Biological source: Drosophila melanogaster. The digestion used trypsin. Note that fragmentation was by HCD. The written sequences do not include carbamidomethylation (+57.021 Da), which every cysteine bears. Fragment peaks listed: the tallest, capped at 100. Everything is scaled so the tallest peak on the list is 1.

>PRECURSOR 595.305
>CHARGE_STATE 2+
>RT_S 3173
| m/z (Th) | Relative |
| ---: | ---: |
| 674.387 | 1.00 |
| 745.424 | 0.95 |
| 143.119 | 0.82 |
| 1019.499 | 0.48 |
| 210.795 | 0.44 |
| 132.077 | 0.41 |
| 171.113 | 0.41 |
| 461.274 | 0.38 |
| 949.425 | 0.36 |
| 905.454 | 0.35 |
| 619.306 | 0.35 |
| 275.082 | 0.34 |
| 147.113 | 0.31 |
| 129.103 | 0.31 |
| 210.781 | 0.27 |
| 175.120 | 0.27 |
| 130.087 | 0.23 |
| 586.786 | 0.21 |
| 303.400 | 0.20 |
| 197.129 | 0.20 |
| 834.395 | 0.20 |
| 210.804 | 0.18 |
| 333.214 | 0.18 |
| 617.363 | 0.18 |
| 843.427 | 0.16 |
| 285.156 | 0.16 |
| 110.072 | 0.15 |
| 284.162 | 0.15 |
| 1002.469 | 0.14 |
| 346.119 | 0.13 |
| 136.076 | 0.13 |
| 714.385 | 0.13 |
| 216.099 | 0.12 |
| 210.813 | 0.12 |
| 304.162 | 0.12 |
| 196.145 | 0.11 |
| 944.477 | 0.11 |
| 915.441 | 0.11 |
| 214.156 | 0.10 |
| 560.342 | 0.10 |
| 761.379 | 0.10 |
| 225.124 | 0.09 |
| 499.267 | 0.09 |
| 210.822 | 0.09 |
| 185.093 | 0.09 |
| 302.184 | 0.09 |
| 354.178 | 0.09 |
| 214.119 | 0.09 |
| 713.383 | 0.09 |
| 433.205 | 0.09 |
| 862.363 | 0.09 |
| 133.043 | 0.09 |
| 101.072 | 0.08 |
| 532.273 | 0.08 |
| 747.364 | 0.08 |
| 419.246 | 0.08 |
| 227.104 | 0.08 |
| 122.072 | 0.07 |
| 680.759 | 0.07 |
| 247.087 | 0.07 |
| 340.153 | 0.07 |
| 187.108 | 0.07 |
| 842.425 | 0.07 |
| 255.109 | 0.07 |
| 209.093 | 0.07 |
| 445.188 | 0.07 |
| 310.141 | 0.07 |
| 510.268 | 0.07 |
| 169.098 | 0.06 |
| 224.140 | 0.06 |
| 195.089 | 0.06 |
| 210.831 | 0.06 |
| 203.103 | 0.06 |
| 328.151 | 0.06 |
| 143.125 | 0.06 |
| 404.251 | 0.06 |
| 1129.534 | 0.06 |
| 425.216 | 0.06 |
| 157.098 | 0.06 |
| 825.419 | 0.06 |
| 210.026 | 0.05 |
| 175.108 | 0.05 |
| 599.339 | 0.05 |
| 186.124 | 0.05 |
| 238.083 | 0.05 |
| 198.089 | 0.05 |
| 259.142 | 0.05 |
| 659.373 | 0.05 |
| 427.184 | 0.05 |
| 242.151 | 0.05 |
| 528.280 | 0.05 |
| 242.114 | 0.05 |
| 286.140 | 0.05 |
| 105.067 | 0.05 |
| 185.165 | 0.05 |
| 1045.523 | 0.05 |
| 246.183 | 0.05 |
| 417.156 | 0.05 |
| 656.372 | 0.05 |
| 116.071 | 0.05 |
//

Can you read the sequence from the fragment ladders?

For the precursor at m/z 595.305 in charge state 2+, the neutral mass is 1188.595 Da.

y ions read from the C-terminal end; the starting point is water plus a proton (19.018):
y1 147.113: +128.095 = K
y2 246.183: +99.070 = V
y3 333.214: +87.031 = S
y4 404.251: +71.037 = A
y5 461.274: +57.023 = G
y6 560.342: +99.068 = V
y7 617.363: +57.021 = G
y8 674.387: +57.024 = G
y9 745.424: +71.037 = A
y10 905.454: +160.030 = C(+57.02)
y11 1019.499: +114.045 = N
The whole peptide (MH+) lies 170.10 above the last y ion, matching a gap that may be A + V, or G + L/I (this step gives no order)

The b ions, taken from the N-terminus, build up from a proton (1.007):
b2 171.113: +170.106 = a gap that may be A + V, or G + L/I (this step gives no order)
b3 285.156: +114.043 = N
b4 445.188: +160.032 = C(+57.02)

From these steps alone: <gap 170.106>NCAGGVGASVK.

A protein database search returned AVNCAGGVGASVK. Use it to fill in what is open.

Gap 170.106 -> AV (170.106)
Whole peptide: calculated 1188.592 Da, measured 1188.595.

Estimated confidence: very high, 99%
Annotated peaks: 147.113 y1, 246.183 y2, 333.214 y3, 404.251 y4, 461.274 y5, 560.342 y6, 617.363 y7, 674.387 y8, 745.424 y9, 905.454 y10, 1019.499 y11, 171.113 b2, 285.156 b3, 445.188 b4, 129.103 y1-H2O, 130.087 y1-NH3, 656.372 y8-H2O, 1002.469 y11-NH3, 143.119 a2, 157.098 int. GV, 169.098 int. SV-H2O, 186.124 int. VN-CO, 187.108 int. SV, 198.089 int. GAS-H2O, 214.119 int. VN, 216.099 int. GAS, 247.087 int. NC-CO, 275.082 int. NC, 346.119 int. NCA, 133.043 immonium C(cam)